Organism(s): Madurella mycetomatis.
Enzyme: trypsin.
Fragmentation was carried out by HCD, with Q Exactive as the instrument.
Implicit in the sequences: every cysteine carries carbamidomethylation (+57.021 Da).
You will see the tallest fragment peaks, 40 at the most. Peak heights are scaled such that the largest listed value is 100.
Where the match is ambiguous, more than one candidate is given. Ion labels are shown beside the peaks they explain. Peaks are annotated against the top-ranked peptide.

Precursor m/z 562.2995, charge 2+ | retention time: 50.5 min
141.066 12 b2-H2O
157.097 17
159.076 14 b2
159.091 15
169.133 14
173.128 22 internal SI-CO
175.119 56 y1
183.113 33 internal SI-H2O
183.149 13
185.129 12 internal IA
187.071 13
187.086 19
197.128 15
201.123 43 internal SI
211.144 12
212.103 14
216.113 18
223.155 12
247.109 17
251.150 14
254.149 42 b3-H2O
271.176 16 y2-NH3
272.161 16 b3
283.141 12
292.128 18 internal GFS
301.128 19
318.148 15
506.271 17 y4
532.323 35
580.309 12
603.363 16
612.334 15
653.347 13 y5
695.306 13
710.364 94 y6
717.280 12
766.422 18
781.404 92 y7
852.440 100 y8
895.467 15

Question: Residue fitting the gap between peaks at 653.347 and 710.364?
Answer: Spacing 57.017 -> glycine (G), residue mass 57.021.

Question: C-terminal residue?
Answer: Arginine, R.

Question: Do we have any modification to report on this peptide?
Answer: The answer is no.

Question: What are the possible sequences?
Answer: ASIAAGFSMIR
Probability: 99%

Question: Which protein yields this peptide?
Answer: Pyrimidine-specific carbamoyl phosphate synthase-aspartate carbamoyl transferase (MMYC01_201865, A0A175WE74), residues 1543 to 1553; number of other genes with the same peptide: 1.

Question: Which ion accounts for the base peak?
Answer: Ion: y8. m/z: 852.440. Corresponds to the last 8 residues (AAGFSMIR), charge 1+.